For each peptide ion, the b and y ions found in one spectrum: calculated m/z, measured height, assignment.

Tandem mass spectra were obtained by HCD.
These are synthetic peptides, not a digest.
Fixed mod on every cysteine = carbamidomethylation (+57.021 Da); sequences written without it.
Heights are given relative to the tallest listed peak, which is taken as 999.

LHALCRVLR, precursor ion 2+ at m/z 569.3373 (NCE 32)
175.119 930 y1
251.150 999 b2
288.203 49 y2
322.187 357 b3
425.739 51 b7++
444.266 159 y7++
482.281 44 b8++
512.795 482 y8++
751.403 91 b6
816.487 74 y6
850.472 93 b7
887.524 189 y7
963.556 356 b8

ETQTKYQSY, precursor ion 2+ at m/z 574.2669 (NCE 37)
182.081 999 y1
231.098 89 b2
269.113 504 y2
397.172 44 y3
460.204 35 b4
688.330 184 y5
751.362 61 b6
789.378 211 y6
917.436 54 y7

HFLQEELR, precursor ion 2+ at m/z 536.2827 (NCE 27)
175.119 69 y1
285.135 715 b2
288.203 259 y2
337.677 4 y5++
392.685 7 b6++
398.219 73 b3
417.246 44 y3
467.753 27 y7++
526.277 32 b4
546.288 80 y4
655.320 37 b5
674.347 230 y5
784.362 127 b6
787.431 999 y6
897.446 25 b7
934.499 644 y7

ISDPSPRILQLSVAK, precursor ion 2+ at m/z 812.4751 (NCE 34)
147.113 440 y1
201.123 148 b2
218.150 534 y2
316.150 64 b3
317.218 139 y3
404.250 137 y4
517.334 40 y5
554.311 133 b10++
562.861 36 y10++
610.854 56 b11++
654.370 76 b12++
654.904 999 y12++
753.389 39 b7
979.557 69 b9
1107.616 215 b10
1220.700 64 b11
1307.732 131 b12
1406.800 104 b13
1477.837 69 b14

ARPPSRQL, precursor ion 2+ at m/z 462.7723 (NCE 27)
228.146 500 b2
333.196 120 b6++
349.203 193 y6++
397.225 74 b7++
600.346 51 y5
665.384 48 b6
697.399 999 y6

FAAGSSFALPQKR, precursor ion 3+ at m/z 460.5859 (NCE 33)
175.119 793 y1
216.140 49 y3++
219.113 344 b2
264.666 121 y4++
303.214 64 y2
430.261 102 y7++
434.203 90 b5
473.777 149 y8++
517.293 86 y9++
528.325 999 y4
545.804 250 y10++
581.322 380 y11++
616.841 255 y12++
641.409 254 y5
712.446 355 y6
859.515 203 y7
946.547 116 y8

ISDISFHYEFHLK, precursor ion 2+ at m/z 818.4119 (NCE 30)
147.113 243 y1
201.123 322 b2
260.197 537 y2
316.150 999 b3
397.256 319 y3
487.248 265 y7++
544.324 288 y4
560.782 79 y8++
604.298 320 y9++
660.840 400 y10++
673.367 250 y5
688.817 392 b11++
718.354 281 y11++
745.359 91 b12++
761.870 630 y12++
800.394 339 b7
836.430 585 y6
963.457 77 b8
973.489 798 y7
1092.500 282 b9
1120.557 518 y8
1207.589 727 y9
1239.568 311 b10
1320.674 83 y10
1376.627 215 b11
1435.700 70 y11
1522.733 77 y12

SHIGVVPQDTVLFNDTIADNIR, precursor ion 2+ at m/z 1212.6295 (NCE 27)
175.119 31 y1
225.098 186 b2
288.203 8 y2
338.182 219 b3
395.204 103 b4
402.246 106 y3
494.272 463 b5
517.273 17 y4
588.310 54 y5
593.341 999 b6
690.393 10 b7
701.394 13 y6
802.442 100 y7
818.452 25 b8
916.463 80 y16++
917.469 52 y8
933.479 61 b9
965.997 22 y17++
1031.512 62 y9
1034.526 15 b10
1100.584 60 y20++
1133.595 36 b11
1169.114 10 y21++
1178.580 71 y10
1246.679 39 b12
1291.664 75 y11
1390.733 15 y12
1393.747 22 b13
1491.780 71 y13
1507.790 8 b14
1606.807 24 y14
1622.817 32 b15
1734.866 16 y15
1831.918 649 y16
1836.949 12 b17
1930.987 92 y17

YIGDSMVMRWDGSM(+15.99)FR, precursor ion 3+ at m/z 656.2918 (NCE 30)
175.119 28 y1
277.155 105 b2
334.176 14 b3
449.203 7 b4
535.745 7 y8++
601.266 15 y9++
613.276 52 y5
650.800 35 y10++
716.320 35 y11++
759.836 204 y12++
817.350 47 y13++
845.860 999 y14++
902.402 100 y15++
914.383 7 y7

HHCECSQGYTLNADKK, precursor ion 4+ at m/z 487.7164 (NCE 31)
138.108 89 y2++
147.113 172 y1
218.082 35 b3++
231.140 19 y4++
275.125 309 b2
275.208 446 y2
282.603 180 b4++
288.161 93 y5++
344.703 100 y6++
362.618 205 b5++
390.235 166 y3
395.227 86 y7++
406.134 98 b6++
420.822 82 b10+++
435.156 41 b3
461.272 316 y4
470.163 233 b7++
476.759 28 y8++
498.674 840 b8++
505.269 156 y9++
564.198 257 b4
575.315 999 y5
580.206 172 b9++
612.815 106 y11++
630.730 183 b10++
688.399 506 y6
692.830 30 y12++
724.229 127 b5
789.446 245 y7
811.261 78 b6
939.320 81 b7
996.341 208 b8
1009.531 118 y9

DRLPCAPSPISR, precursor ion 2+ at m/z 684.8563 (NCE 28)
175.119 68 y1
262.151 10 y2
272.135 55 b2
385.219 62 b3
472.288 16 y4
492.750 109 y9++
497.742 17 b9++
549.292 22 y10++
597.800 8 b11++
627.343 999 y11++
642.303 10 b5
656.373 56 y6
713.340 37 b6
727.410 32 y7
897.425 49 b8
984.493 113 y9
1097.577 64 y10
1107.562 22 b10
1194.594 38 b11

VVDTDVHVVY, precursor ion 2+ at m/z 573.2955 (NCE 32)
182.081 223 y1
199.144 696 b2
281.150 54 y2
314.171 116 b3
383.690 66 b7++
433.224 34 b8++
517.277 315 y4
530.246 83 b5
616.345 113 y5
629.314 24 b6
731.372 36 y6
766.373 999 b7
832.420 92 y7
865.441 232 b8
947.447 593 y8
964.510 51 b9
1046.515 182 y9

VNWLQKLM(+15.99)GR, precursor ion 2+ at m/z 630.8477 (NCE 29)
175.119 276 y1
214.119 716 b2
232.140 116 y2
374.710 85 y6++
379.176 136 y3
400.198 779 b3
431.252 81 y7++
524.292 999 y8++
581.313 719 y9++
620.355 622 y5
748.413 846 y6
861.497 678 y7
882.520 144 b7
1047.577 414 y8